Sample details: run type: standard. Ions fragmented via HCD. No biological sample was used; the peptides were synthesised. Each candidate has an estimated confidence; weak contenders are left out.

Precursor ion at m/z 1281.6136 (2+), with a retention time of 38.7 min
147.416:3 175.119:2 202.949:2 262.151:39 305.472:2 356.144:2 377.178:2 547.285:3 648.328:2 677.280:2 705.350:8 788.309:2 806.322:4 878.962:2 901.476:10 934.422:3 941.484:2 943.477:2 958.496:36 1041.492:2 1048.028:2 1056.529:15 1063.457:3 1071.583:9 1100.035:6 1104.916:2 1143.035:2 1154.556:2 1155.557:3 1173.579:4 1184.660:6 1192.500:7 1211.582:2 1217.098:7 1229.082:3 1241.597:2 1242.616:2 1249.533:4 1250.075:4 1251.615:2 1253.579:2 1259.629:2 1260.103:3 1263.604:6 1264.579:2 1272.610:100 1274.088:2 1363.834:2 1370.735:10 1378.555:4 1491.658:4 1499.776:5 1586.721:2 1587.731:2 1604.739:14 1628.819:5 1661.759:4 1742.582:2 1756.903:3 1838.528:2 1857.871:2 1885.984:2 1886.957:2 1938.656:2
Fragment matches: {"y1+ +R": 175.119, "y2+ +S": 262.151, "y3+ +D": 377.178, "y5+ +GL": 547.285, "y6+ +T": 648.328, "y7+ +G": 705.350, "y9+ +PV": 901.476, "y10+ +G": 958.496, "y11+ +I": 1071.583, "y12+ +L": 1184.660, "y14+ +GE": 1370.735, "y15+ +E": 1499.776, "y16+ +E": 1628.819, "y17+ +K": 1756.903, "y17++": 878.962, "y18+ +E": 1885.984, "y18++": 943.477, "y20++ +PE": 1056.529, "y21++ +S": 1100.035, "y22++ +F": 1173.579, "y23++ +S": 1217.098, "b6+": 677.280, "b7+ +E": 806.322, "b8+ +K": 934.422, "b9+ +E": 1063.457, "b10+ +E": 1192.500, "b11+ +G": 1249.533, "b12+ +E": 1378.555, "b13+ +L": 1491.658, "b14+ +I": 1604.739, "b15+ +G": 1661.759, "b17+ +PV": 1857.871, "y10-NH3+": 941.484, "y20-NH3++": 1048.028, "b7-H2O+": 788.309, "b14-H2O+": 1586.721, "b14-NH3+": 1587.731, "prec-H2O++": 1272.610, "int PEE": 356.144}
Proposed sequence: ESFSPEEKEEGELIGPVGTGLDSR
Conf.: high
Molecular formula: C109H172N28O43 | Backbone bonds with an ion: 20 of 23 | Neutral mass: 2561.213 Da